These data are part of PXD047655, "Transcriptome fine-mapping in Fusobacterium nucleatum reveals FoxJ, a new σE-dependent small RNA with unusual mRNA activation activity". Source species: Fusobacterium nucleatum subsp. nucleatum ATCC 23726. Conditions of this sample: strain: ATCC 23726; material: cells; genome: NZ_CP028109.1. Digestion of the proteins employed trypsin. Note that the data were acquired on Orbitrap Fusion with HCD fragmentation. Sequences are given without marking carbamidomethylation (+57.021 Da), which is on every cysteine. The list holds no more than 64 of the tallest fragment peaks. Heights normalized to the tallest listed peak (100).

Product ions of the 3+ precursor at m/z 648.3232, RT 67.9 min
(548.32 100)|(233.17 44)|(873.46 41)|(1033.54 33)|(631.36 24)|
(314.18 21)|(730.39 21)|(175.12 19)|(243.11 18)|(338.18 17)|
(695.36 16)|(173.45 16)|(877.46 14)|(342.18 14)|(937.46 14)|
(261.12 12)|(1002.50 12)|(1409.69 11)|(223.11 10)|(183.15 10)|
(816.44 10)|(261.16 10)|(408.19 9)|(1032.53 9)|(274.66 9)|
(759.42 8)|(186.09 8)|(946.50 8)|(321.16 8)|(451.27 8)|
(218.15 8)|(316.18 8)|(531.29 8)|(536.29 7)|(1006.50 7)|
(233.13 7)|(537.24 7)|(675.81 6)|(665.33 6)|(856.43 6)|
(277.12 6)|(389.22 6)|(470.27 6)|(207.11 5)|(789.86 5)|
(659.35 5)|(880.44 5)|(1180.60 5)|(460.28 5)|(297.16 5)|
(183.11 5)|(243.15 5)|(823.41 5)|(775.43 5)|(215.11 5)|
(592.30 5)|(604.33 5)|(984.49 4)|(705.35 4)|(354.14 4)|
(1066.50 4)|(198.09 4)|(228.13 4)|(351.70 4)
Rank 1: AGGGVKPYFEGGQM[Oxidation]PIYR, 0.99
Calculated mass: 1941.9407 Da
Mass error: +3.6 ppm
Cleavages seen: 14 of 17
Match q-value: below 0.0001
Order not shown by the fragments: A1-G3, P7-Y8
Identified fragments:
175.12,y1
338.18,y2
451.27,y3
548.32,y4
274.66,y4^2
695.36,y5
823.41,y6
880.44,y7
937.46,y8
1066.50,y9
186.09,b3
243.11,b4
342.18,b5
470.27,b6
730.39,b8
877.46,b9
1006.50,b10
321.16,y2-NH3
531.29,y4-NH3
631.36,y5-CH4SO
759.42,y6-CH4SO
816.44,y7-CH4SO
873.46,y8-CH4SO
1002.50,y9-CH4SO
1409.69,y12-CH4SO
215.11,a4
314.18,a5
233.13,PY-CO internal
261.12,PY internal
277.12,FE internal
389.22,KPY internal
408.19,PYF internal
536.29,KPYF internal
537.24,PYFE internal